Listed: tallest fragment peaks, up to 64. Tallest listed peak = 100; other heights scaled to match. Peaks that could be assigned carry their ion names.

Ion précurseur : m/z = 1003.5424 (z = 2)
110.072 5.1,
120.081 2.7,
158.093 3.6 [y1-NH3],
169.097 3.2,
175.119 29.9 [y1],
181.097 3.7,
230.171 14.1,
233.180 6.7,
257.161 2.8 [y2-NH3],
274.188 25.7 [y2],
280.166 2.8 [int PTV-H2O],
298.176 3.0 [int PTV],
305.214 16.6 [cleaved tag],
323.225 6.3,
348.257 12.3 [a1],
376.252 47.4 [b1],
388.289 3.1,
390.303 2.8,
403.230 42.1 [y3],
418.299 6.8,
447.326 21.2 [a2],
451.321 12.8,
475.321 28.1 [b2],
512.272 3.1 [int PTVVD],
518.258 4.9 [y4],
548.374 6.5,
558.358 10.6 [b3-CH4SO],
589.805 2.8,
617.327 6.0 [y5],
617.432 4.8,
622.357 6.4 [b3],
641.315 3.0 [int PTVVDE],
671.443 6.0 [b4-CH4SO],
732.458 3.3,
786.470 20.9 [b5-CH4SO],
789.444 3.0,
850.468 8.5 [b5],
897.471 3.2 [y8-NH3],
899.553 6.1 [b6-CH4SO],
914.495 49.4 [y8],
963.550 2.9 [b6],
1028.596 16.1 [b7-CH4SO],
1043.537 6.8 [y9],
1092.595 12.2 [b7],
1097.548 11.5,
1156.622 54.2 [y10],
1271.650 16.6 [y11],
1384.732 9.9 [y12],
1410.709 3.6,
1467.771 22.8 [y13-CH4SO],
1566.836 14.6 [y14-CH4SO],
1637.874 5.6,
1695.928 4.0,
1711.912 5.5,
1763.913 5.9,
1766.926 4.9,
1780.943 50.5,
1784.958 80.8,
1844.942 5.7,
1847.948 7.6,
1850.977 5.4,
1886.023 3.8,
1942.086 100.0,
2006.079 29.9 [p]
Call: [+304.2071]-AVM[+15.9949]IDLEPTVVDEVR
Posterior probability: 99%
Close rivals: -
PTMs: a TMTpro tag on the N-terminus and oxidation on M3
Formula: C81[13C]7H149N19[15N]2O29S
Calculated monoisotopic mass: 2005.0726 Da
Precursor error: -1.2 ppm
Matched intensity: 59%
Backbone bonds with an ion: 12 of 14
Source protein: Tubulin alpha-8 chain (TUBA8, Q9NY65)
Position in protein: 65-79
Species: Homo sapiens

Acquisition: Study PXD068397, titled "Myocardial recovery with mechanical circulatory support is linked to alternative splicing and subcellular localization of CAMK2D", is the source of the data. The sample comes from Homo sapiens. Proteolysis: trypsin. The instrument used was Q Exactive HF-X. Processing: isotope clusters collapsed and converted to charge 1; other peaks left as measured.